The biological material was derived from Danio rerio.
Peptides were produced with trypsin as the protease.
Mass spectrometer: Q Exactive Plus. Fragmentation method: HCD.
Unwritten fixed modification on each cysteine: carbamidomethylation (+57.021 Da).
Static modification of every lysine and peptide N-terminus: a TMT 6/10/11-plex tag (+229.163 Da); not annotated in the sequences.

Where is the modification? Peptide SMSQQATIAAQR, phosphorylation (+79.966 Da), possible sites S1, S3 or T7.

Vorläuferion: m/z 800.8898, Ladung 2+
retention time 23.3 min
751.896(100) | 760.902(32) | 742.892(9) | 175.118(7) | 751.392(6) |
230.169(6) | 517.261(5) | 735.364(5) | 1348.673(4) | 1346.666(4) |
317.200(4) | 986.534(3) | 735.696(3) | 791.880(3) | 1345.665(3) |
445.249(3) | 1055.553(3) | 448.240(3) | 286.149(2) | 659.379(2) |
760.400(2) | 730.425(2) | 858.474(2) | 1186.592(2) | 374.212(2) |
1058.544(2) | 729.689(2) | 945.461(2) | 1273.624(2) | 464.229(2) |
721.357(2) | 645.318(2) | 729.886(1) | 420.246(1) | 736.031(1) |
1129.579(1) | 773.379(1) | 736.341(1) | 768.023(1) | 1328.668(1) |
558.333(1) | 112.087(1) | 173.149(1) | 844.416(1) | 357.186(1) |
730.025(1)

Result: site S3, SMS[+79.9663]QQATIAAQR. ion(s): b1 at 317.200 and b2 at 448.240 | fits: S3 | does not fit: S1. A modification at S3 accounts for y6 at 659.379, y8 at 858.474 and y9 at 986.534, whereas one at T7 does not.

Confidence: high, 99%
Fragment assignments: 175.118 = y1; 374.212 = y3; 445.249 = y4; 558.333 = y5; 659.379 = y6; 858.474 = y8; 986.534 = y9; 317.200 = b1; 448.240 = b2; 286.149 = y2-NH3; 357.186 = y3-NH3; 1055.553 = y10-H3PO4; 1186.592 = y11-H3PO4; 517.261 = b3-H3PO4; 645.318 = b4-H3PO4; 773.379 = b5-H3PO4; 844.416 = b6-H3PO4; 945.461 = b7-H3PO4; 1058.544 = b8-H3PO4; 1129.579 = b9-H3PO4; 1328.668 = b11-H3PO4; 420.246 = a2; 751.896 = prec-H3PO4²⁺; 791.880 = prec-H2O²⁺; 112.087 = immonium R-NH3; 230.169 = cleaved tag